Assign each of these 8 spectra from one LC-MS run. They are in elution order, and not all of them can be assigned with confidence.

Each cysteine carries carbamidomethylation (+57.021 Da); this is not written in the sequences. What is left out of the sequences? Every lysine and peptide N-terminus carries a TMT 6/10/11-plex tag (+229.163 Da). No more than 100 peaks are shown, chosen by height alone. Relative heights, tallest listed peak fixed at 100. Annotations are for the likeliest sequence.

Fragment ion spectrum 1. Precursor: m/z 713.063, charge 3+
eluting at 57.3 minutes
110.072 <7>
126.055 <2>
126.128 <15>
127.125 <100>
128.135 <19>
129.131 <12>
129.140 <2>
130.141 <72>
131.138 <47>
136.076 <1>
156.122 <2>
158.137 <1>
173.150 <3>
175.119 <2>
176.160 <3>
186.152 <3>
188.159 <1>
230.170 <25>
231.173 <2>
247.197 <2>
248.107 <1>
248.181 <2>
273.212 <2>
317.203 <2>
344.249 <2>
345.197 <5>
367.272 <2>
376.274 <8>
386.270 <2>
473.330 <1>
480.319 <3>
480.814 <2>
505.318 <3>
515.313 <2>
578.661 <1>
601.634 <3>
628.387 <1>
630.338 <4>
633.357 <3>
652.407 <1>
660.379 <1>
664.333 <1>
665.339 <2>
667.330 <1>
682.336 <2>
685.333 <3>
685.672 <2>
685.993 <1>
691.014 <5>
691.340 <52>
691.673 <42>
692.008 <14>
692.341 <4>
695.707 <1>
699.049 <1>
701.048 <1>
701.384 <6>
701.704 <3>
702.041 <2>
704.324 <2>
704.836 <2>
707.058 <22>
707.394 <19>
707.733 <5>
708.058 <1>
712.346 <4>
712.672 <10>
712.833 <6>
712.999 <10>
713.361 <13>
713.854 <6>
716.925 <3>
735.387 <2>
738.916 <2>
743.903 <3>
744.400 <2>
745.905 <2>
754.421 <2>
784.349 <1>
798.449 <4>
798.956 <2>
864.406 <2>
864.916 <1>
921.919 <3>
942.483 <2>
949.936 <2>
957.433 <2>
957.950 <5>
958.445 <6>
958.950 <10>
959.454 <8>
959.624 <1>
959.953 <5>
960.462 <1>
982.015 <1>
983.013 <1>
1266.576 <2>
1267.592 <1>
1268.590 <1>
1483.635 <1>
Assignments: y1 at 376.274, y2 at 473.330, y3 at 633.357, y6 at 942.483, y11 2+ at 754.421, b1 at 386.270, b2 at 515.313, b3 at 630.338, y11-NH3 2+ at 745.905, b11-H2O 2+ at 743.903, precursor-H2O 3+ at 707.058, tag ion at 230.170, reporter ion at 126.128, reporter ion at 127.125, reporter ion at 128.135, reporter ion at 129.131, reporter ion at 129.140, reporter ion at 130.141, reporter ion at 131.138, tag ion iso1 at 231.173, precursor-H2O 3+ iso1 at 707.394, precursor-H2O 3+ iso2 at 707.733, b11-H2O 2+ iso1 at 744.400
Top hit: REN(+0.98)GRVPRPPDCPK (prob. 25%)

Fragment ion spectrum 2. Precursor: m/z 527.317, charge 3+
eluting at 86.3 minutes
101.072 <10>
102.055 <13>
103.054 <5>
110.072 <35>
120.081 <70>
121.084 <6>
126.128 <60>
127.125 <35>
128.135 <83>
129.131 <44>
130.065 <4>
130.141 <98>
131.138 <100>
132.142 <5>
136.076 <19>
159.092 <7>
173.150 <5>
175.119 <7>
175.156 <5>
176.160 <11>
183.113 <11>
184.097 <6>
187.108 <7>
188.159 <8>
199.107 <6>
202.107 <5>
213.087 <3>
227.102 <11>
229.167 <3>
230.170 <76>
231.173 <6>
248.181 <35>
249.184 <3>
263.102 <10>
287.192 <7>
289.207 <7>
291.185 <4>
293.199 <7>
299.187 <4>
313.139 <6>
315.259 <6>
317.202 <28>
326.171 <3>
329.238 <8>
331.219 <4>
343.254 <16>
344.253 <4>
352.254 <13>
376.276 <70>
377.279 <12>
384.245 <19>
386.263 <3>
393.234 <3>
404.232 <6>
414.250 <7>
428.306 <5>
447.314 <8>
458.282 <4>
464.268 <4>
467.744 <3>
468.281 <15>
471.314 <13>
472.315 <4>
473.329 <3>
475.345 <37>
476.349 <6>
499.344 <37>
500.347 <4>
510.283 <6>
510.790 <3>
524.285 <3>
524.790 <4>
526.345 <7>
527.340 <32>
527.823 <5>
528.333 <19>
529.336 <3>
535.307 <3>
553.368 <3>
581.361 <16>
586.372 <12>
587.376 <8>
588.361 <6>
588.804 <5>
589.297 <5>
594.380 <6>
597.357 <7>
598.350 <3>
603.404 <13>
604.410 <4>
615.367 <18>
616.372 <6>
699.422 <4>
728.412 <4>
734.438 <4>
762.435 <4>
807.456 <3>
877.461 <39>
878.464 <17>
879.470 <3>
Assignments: y1 at 376.276, y2 at 475.345, y3 at 603.404, b1 at 343.254, b2 at 471.314, b4 at 615.367, b5 at 762.435, b6 at 877.461, y3-NH3 at 586.372, b4-H2O at 597.357, a1 at 315.259, a4 at 587.376, a5 at 734.438, immonium Q at 101.072, immonium F at 120.081, tag ion at 230.170, reporter ion at 126.128, reporter ion at 127.125, reporter ion at 128.135, reporter ion at 129.131, reporter ion at 130.141, reporter ion at 131.138, immonium F iso1 at 121.084, reporter ion iso1 at 132.142, tag ion iso1 at 231.173, y1 iso1 at 377.279, b2 iso1 at 472.315, y2 iso1 at 476.349, y3 iso1 at 604.410, b4 iso1 at 616.372, b6 iso1 at 878.464, b6 iso2 at 879.470
Top hit: LQGSFDVQVK selected as M+1 (prob. 99%)
PTMs: only the fixed ones

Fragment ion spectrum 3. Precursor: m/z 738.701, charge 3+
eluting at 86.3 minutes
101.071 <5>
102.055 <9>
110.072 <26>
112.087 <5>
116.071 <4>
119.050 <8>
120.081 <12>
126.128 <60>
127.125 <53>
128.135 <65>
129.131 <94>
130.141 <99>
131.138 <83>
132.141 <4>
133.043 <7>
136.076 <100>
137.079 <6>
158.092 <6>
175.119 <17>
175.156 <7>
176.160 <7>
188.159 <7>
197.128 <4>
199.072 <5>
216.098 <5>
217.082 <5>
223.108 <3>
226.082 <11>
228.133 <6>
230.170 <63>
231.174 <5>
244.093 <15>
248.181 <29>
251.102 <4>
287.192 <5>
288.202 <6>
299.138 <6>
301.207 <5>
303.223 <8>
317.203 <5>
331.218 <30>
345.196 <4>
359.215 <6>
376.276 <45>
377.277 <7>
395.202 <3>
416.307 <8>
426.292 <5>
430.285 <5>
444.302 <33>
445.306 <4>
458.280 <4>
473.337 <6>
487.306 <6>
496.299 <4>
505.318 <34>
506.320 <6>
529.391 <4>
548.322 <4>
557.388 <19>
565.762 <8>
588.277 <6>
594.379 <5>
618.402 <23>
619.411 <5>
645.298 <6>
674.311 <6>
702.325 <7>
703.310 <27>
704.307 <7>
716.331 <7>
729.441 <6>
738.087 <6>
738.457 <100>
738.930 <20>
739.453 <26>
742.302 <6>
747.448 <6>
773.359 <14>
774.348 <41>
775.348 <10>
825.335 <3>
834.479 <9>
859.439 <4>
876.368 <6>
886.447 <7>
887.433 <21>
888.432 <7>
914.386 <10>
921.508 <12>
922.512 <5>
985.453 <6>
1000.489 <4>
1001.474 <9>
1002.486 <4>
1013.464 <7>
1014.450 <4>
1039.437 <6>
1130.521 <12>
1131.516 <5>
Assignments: y1 at 376.276, y2 at 505.318, y3 at 618.402, y4 at 747.448, y5 at 834.479, y6 at 921.508, b1 at 345.196, b3 at 588.277, b4 at 703.310, b5 at 774.348, b6 at 887.433, b7 at 1001.474, b8 at 1130.521, y2-H2O at 487.306, y4-H2O at 729.441, a1 at 317.203, a6 at 859.439, immonium E at 102.055, immonium Y at 136.076, tag ion at 230.170, reporter ion at 126.128, reporter ion at 127.125, reporter ion at 128.135, reporter ion at 129.131, reporter ion at 130.141, reporter ion at 131.138, reporter ion iso1 at 132.141, immonium Y iso1 at 137.079, tag ion iso1 at 231.174, y1 iso1 at 377.277, y2 iso1 at 506.320, y3 iso1 at 619.411, b4 iso1 at 704.307, b5 iso1 at 775.348, b6 iso1 at 888.432, y6 iso1 at 922.512, b8 iso1 at 1131.516
Top hit: DNEN(+0.98)AINEYSSELEK (prob. 90%); alternatively DN(+0.98)ENAINEYSSELEK (prob. 5%)
The fragments leave the site open.
PTMs: deamidation on N4

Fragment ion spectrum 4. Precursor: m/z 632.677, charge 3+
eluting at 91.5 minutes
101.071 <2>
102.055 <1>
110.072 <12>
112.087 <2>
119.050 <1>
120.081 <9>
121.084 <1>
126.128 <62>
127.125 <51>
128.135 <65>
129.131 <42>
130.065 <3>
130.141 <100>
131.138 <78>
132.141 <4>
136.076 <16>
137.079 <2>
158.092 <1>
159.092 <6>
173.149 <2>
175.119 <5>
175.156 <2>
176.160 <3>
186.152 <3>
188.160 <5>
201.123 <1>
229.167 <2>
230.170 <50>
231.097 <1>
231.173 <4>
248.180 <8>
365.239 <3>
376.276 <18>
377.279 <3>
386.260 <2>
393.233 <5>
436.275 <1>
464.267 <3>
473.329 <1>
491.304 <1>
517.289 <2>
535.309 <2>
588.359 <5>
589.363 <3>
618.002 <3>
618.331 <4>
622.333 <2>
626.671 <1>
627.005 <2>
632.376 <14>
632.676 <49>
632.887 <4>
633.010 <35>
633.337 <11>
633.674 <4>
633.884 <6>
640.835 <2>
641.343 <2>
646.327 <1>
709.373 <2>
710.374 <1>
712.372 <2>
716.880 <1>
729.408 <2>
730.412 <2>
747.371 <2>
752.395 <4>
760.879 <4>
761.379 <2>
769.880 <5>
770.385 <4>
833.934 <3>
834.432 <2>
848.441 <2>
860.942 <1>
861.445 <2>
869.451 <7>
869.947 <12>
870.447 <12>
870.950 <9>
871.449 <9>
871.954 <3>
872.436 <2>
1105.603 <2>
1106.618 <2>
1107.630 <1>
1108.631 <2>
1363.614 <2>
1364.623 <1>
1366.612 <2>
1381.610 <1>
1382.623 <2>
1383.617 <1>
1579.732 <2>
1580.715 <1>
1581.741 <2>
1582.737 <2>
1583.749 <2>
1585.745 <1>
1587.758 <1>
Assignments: -
Top hit: not identified

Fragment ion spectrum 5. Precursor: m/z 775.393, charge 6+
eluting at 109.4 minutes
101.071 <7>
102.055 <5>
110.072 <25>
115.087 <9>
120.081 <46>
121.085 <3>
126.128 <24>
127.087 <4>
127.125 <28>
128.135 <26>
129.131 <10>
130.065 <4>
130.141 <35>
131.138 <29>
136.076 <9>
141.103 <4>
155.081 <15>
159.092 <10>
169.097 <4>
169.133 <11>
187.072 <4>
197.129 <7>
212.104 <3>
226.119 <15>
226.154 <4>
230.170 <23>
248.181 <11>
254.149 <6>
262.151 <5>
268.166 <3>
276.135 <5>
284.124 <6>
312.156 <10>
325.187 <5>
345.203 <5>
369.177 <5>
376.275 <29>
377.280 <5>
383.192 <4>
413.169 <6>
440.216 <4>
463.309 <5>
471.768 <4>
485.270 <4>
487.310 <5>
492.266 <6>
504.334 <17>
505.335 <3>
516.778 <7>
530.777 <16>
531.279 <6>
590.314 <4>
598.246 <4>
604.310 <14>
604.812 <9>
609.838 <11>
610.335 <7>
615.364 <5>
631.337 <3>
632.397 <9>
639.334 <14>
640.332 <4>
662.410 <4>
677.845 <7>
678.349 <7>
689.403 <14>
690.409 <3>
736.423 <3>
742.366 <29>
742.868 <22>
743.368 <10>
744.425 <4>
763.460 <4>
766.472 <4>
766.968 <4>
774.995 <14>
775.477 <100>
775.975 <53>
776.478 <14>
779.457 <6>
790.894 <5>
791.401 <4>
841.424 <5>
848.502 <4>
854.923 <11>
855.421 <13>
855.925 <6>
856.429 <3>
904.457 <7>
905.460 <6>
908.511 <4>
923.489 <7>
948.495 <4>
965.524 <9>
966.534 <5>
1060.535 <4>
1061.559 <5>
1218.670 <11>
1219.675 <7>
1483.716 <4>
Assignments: y1 at 376.275, y2 at 504.334, y3 at 632.397, y4 at 779.457, y5 at 908.511, y6 at 965.524, y9 at 1218.670, y9 2+ at 609.838, b4 at 662.410, b5 at 763.460, b6 at 923.489, b7 at 1060.535, b7 2+ at 530.777, b8 2+ at 604.310, b9 2+ at 677.845, b10 at 1483.716, b10 2+ at 742.366, b11 2+ at 790.894, b12 2+ at 854.923, b13 2+ at 904.457, y2-NH3 at 487.310, y3-NH3 at 615.364, y6-NH3 at 948.495, internal-PG-CO at 127.087, internal-PA-CO at 141.103, internal-PG at 155.081, internal-PA at 169.097, internal-VP-CO at 169.133, internal-GE at 187.072, internal-VP at 197.129, internal-PQ at 226.119, internal-GPV at 254.149, internal-VPA at 268.166, internal-FQ at 276.135, internal-PGE at 284.124, internal-PVD at 312.156, internal-PQV at 325.187, internal-GPVD at 369.177, internal-DLPG at 383.192, internal-PGEE at 413.169, internal-PGVGE at 440.216, internal-PGEENA at 598.246, immonium Q at 101.071, immonium E at 102.055, immonium H at 110.072, immonium F at 120.081, tag ion at 230.170, reporter ion at 126.128, reporter ion at 127.125, reporter ion at 128.135, reporter ion at 129.131, reporter ion at 130.141, reporter ion at 131.138, immonium F iso1 at 121.085, y1 iso1 at 377.280, y2 iso1 at 505.335, b7 2+ iso1 at 531.279, b8 2+ iso1 at 604.812, y9 2+ iso1 at 610.335, b9 2+ iso1 at 678.349, b10 2+ iso1 at 742.868, b10 2+ iso2 at 743.368, b11 2+ iso1 at 791.401, b12 2+ iso1 at 855.421, b12 2+ iso2 at 855.925, b12 2+ iso3 at 856.429, y6 iso1 at 966.534, y9 iso1 at 1219.675
Top hit: FVSVTCHFFEPQVPAPGEENASASQGPVDLPGVGEFQQK selected as M+2 (prob. 80%); alternatively FVSVTCHFFEPQVPAPGEEN(+0.98)ASASQGPVDLPGVGEFQQK selected as M+1 (prob. 5%)
The extra dalton could be deamidation or an isotope peak.

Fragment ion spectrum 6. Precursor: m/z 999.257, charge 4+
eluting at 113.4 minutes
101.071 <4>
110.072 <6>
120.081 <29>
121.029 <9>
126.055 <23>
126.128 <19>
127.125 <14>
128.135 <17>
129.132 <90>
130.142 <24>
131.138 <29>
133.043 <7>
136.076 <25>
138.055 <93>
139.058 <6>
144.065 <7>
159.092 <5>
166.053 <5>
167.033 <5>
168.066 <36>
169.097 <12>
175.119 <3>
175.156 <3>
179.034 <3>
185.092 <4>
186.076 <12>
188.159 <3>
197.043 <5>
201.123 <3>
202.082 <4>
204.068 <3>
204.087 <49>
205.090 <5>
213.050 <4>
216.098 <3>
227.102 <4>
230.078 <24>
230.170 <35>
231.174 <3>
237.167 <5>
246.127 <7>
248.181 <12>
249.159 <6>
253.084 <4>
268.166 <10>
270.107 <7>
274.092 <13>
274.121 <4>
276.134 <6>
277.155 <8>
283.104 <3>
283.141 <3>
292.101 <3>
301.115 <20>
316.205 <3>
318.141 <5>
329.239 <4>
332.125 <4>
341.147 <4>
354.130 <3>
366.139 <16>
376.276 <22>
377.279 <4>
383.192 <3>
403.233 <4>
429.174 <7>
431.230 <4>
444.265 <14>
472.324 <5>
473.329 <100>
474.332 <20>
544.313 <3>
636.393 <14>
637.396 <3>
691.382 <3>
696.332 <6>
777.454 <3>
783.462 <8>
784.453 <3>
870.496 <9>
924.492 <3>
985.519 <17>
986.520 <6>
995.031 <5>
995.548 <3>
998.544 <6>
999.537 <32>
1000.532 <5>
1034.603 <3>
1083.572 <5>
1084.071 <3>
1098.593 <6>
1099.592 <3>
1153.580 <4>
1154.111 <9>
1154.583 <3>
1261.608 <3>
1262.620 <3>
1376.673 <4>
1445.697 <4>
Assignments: -
Top hit: unknown

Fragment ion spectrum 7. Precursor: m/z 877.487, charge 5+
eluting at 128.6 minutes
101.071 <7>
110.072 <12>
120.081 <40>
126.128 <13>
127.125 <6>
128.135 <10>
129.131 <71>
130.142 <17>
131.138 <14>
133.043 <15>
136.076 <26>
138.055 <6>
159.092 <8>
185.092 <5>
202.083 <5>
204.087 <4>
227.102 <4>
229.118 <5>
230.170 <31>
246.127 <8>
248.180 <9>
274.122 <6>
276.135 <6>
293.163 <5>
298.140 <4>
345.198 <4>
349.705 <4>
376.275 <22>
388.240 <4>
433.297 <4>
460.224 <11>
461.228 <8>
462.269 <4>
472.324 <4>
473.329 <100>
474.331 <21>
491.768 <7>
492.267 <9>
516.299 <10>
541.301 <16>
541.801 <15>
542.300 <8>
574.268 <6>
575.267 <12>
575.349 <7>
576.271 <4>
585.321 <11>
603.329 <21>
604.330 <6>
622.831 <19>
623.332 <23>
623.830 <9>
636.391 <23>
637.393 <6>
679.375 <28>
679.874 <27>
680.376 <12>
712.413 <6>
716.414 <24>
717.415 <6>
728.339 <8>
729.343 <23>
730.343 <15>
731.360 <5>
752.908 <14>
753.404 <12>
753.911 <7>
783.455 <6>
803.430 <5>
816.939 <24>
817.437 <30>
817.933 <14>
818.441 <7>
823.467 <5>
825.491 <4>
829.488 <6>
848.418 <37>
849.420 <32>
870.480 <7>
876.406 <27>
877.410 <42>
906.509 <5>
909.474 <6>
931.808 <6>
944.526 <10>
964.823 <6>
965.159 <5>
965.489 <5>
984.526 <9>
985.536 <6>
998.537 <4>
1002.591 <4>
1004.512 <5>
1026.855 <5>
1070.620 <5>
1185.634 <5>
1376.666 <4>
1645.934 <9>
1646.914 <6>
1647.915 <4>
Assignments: y5 at 603.329, y7 at 817.437, b12 2+ at 870.480, y5-H2O at 585.321, y5-H2O 2+ at 293.163, y12-H2O 2+ at 716.414, immonium Q at 101.071, immonium H at 110.072, immonium F at 120.081, immonium Y at 136.076, immonium W at 159.092, tag ion at 230.170, reporter ion at 126.128, reporter ion at 127.125, reporter ion at 128.135, reporter ion at 129.131, reporter ion at 130.142, reporter ion at 131.138, y5 iso1 at 604.330, y7 iso1 at 818.441
Top hit: LFWLDVSHNRLEALPDGELAELGQLRYLSLTNNSLR selected as M+1 (prob. 30%)

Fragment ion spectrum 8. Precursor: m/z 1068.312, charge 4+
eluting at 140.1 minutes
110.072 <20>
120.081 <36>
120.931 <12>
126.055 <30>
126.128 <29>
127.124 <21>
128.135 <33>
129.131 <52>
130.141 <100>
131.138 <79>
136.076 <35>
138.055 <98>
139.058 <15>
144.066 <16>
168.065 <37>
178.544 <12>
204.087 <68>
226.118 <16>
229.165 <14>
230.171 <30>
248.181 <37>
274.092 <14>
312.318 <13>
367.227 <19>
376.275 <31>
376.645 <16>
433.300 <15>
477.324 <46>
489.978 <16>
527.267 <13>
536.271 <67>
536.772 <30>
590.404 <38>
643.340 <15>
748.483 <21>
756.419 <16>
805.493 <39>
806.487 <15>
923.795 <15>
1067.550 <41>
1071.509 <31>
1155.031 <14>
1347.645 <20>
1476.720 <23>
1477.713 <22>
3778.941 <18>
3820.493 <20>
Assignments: y1 at 376.275, y2 at 477.324, y3 at 590.404, y5 at 748.483, y6 at 805.493, b1 at 367.227, b3 at 643.340, b4 at 756.419, b7 at 1071.509, b7 2+ at 536.271, b10 at 1476.720, b7-H2O 2+ at 527.267, precursor 4+ at 1067.550, internal-PQ at 226.118, immonium H at 110.072, immonium F at 120.081, immonium Y at 136.076, tag ion at 230.171, reporter ion at 126.128, reporter ion at 127.124, reporter ion at 128.135, reporter ion at 129.131, reporter ion at 130.141, reporter ion at 131.138, b7 2+ iso1 at 536.772, b10 iso1 at 1477.713
Top hit: HFEIEADIYEPQGISTLDAEASFITNDLLGSALTK selected as M+3 (prob. 85%)
PTMs: only the fixed ones

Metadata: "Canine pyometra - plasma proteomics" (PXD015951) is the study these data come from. Sample origin: Canis lupus familiaris. The sample: material: blood plasma. The peptides come from proteins digested with trypsin. The spectra were recorded on Q Exactive Plus.